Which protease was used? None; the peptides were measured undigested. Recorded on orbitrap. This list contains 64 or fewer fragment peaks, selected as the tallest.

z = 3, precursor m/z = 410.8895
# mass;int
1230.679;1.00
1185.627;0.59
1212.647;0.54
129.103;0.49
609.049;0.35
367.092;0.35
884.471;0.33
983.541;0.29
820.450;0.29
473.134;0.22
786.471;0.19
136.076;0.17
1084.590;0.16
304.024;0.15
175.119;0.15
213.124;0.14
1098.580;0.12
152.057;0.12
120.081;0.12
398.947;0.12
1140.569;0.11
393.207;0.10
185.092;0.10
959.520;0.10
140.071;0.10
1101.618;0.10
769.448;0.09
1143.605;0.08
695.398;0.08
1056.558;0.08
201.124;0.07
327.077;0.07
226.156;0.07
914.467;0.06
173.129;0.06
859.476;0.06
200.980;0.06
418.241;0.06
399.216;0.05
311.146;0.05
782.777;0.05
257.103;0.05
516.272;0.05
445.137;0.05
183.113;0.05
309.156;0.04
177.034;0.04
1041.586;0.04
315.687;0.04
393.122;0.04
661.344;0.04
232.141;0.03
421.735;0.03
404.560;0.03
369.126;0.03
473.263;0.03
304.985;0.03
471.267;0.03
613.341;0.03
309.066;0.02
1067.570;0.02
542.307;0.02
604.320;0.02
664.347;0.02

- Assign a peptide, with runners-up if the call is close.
  ETVDRLERGR
How sure: firm, 99%

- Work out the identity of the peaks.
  [(175.12, "y1"), (232.14, "y2"), (315.69, "y5++"), (542.31, "y9-H2O++"), (613.34, "y5-NH3"), (769.45, "y6-NH3"), (786.47, "y6"), (884.47, "y7-NH3"), (983.54, "y8-NH3"), (1056.56, "b9"), (1084.59, "y9-NH3"), (1101.62, "y9")]

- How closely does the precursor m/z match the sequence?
  Compared with the calculated m/z (410.8898), the error amounts to -0.8 ppm.